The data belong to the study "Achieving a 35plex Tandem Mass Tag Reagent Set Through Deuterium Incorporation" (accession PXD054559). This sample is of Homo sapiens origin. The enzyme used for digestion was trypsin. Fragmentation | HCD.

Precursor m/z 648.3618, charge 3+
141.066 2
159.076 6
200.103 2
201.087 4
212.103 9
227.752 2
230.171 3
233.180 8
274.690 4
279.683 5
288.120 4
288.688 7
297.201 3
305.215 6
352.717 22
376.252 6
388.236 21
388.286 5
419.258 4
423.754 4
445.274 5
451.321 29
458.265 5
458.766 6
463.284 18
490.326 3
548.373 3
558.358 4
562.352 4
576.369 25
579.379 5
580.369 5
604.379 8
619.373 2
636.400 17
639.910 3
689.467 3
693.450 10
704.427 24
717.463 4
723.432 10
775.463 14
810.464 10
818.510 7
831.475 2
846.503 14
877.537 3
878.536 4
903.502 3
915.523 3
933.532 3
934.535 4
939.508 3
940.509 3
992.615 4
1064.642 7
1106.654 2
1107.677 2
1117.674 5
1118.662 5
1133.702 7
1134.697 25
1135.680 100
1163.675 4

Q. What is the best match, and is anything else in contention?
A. [+304.2071]-ASIQAASAESSGQK[+304.2071] (prob. 99%)

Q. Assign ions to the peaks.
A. SAE internal 288.120, tag ion 305.215, b_1 376.252, b_2-H2O 445.274, y_1 451.321, b_2 463.284, a_3 548.373, b_3-H2O 558.358, y_2-NH3 562.352, b_3 576.369, y_2 579.379, y_3-NH3 619.373, y_3 636.400, b_4 704.427, y_4 723.432, b_5 775.463, y_5 810.464, a_6 818.510, b_6 846.503, b_7-H2O 915.523, b_7 933.532, b_7 isotope 934.535, y_6 939.508, y_6 isotope 940.509